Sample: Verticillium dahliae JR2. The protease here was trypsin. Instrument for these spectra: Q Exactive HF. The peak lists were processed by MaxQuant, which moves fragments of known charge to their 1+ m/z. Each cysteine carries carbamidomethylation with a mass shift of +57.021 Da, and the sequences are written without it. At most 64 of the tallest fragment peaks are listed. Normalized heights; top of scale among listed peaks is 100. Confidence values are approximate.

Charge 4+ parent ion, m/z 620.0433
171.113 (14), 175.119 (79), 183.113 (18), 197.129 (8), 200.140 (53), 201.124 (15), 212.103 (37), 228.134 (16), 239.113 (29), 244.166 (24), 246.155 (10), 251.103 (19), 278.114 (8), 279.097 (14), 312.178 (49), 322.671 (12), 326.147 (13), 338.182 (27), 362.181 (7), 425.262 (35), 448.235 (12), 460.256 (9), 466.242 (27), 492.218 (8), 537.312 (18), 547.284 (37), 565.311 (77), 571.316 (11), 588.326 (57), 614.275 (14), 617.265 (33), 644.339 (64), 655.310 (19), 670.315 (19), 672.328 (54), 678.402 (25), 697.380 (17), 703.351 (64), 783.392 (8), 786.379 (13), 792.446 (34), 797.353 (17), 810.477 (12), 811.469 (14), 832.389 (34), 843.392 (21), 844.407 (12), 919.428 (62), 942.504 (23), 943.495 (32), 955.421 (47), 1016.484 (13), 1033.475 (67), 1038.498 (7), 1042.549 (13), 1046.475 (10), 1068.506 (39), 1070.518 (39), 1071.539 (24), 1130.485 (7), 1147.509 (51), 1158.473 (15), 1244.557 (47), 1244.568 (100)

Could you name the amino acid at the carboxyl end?
Arginine (R)

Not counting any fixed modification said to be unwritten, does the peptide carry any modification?
Negative.

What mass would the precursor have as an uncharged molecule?
By the relation M = (m/z − 1.00728) × 4, M is 2476.144 Da.

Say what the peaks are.
175.119 is y(1)+ +R, 312.178 is y(2)+ +H, 425.262 is y(3)+ +I, 588.326 is y(4)+ +Y, 703.351 is y(5)+ +D, 832.389 is y(6)+ +E, 919.428 is y(7)+ +S, 1033.475 is y(8)+ +N, 1147.509 is y(9)+ +N, 1244.568 is y(10)+ +P, 228.134 is b(2)+ +NI, 466.242 is b(4)+ +TH, 565.311 is b(5)+ +V, 678.402 is b(6)+ +I, 792.446 is b(7)+ +N, 1070.518 is b(9)+ +YD, 1130.485 is y(9)-NH3+, 614.275 is y(10)-NH3++, 448.235 is b(4)-H2O+, 200.140 is a(2)+, 537.312 is a(5)+, 212.103 is int(PN), 239.113 is int(TH), 251.103 is int(YD-CO), 278.114 is int(NY), 279.097 is int(YD), 326.147 is int(PNN), 338.182 is int(THV)

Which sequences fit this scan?
1. NITHVINYDYPNNSEDYIHR: 99%

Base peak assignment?
m/z 1244.568 is identified as y(10)+, representing the last 10 residues (PNNSEDYIHR), charge 1+.

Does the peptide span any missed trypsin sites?
None were missed.

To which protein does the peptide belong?
RNA helicase (BJF96_g1874, A0A2J8EDI3), residues 454 to 473.